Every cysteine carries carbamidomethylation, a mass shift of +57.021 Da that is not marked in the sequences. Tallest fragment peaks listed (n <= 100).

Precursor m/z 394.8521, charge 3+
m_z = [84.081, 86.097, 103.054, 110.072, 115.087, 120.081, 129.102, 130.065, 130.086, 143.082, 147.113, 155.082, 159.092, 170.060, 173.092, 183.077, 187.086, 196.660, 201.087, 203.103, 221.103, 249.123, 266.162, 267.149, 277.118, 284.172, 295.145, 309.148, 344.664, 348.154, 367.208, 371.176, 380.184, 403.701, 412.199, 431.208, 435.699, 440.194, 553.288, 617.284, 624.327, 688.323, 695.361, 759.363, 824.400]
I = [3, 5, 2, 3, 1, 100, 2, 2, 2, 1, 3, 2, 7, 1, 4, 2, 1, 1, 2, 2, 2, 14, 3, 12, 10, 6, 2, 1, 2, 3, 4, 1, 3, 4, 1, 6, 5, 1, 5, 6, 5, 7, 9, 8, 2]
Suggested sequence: FFEAAWM(ox)HK
ID confidence: 0.99
Alternatives: -
PTMs: oxidation on M7
Chemical formula: C57H75N13O13S
Calculated mass: 1181.5328 Da
Precursor mass error: +1.4 ppm
Share of listed intensity explained: 91%
Bonds covered: 7 of 8
Protein match: Xylosidase/arabinosidase (SMACR_06817, A0A8S8ZLJ4)
Residues: 227-235
Observed mass: 1181.534 Da
Matched peaks: 120.081 [Imm-F], 249.123 [int. FE-CO], 267.149 [a_2], 277.118 [int. FE], 695.361 [y_6-CH4SO], 759.363 [y_6], 159.092 [Imm-W], 688.323 [y_5], 284.172 [y_2], 617.284 [y_4], 431.208 [y_3], 435.699 [y_7-H2O^2], 624.327 [y_5-CH4SO], 553.288 [y_4-CH4SO], 367.208 [y_3-CH4SO], 173.092 [int. EA-CO], 84.081 [Imm-K-NH3], 348.154 [int. FEA], 266.162 [y_2-H2O], 380.184 [y_6^2], 147.113 [y_1], 110.072 [Imm-H], 129.102 [y_1-H2O], 344.664 [y_5^2], 295.145 [b_2], 183.077 [int. EA-H2O], 201.087 [int. EA], 824.400 [y_7-CH4SO], 130.086 [y_1-NH3], 309.148 [y_4^2], 115.087 [int. AA-CO], 143.082 [int. AA]

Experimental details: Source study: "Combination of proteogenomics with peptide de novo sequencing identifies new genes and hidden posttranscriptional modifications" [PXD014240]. Organism(s): Sordaria macrospora. Recorded for this sample: strain: R19027 (wild type); genotype: wild type; genome: PRJNA391581; material: mycelium; time: 7 days; medium: BMM liquid medium; method: trypsin digestion, pH 8. The protease here was trypsin.